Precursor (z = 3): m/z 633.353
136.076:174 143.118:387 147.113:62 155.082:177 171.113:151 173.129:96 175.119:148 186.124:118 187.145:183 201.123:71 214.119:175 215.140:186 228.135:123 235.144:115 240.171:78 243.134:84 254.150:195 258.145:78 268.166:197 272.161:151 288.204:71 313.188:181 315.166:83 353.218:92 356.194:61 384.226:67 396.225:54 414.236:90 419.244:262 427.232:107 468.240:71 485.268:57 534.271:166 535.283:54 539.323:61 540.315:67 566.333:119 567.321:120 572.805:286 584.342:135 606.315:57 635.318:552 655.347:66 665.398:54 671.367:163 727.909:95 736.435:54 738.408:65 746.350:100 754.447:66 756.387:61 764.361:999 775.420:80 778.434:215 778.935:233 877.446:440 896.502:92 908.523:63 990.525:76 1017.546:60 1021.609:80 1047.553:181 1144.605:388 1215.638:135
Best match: GITVNVVAPGLIETDMLR (confidence 99%)
Mods: none; Molecular formula: C83H144N22O26S; Monoisotopic mass: 1897.0343 Da; Protein: 3-oxoacyl-[acyl-carrier-protein] reductase (fabG, A0A6L9JFR1); Species: Photorhabdus laumondii; Order not shown by the fragments: G1-I2, V4-N5
Peaks accounted for:
  143.12 a2
  155.08 internal-PG
  171.11 b2
  173.13 internal-TV-CO
  175.12 y1
  186.12 internal-VN-CO
  187.15 internal-IT-CO
  201.12 internal-TV
  214.12 internal-VN
  215.14 internal-IT
  243.13 internal-IE
  254.15 b3-H2O
  268.17 internal-VAP
  272.16 b3
  288.20 y2
  313.19 internal-VNV
  315.17 internal-TVN
  353.22 b4-H2O
  384.23 internal-NVVA
  414.24 internal-TVNV
  419.24 y3
  485.27 b5
  534.27 y4
  535.28 y4+i
  566.33 b6-H2O
  572.81 y10^2
  584.34 b6
  635.32 y5
  665.40 b7-H2O
  736.44 b8-H2O
  746.35 y6-H2O
  754.45 b8
  764.36 y6
  877.45 y7
  908.52 b10
  990.53 y8
  1021.61 b11
  1047.55 y9
  1144.61 y10
  1215.64 y11

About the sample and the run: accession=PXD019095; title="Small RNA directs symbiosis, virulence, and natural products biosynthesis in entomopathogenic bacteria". Sample species: Photorhabdus laumondii. The study examines how the Hfq-dependent small RNA ArcZ controls specialized metabolite production in entomopathogenic bacteria by base-pairing with the mRNA of the repressor HexA. Label-free proteomics of bacterial cell pellets was used alongside transcriptomics to describe the regulon. The proteins were cleaved with trypsin. Which instrument? Q Exactive.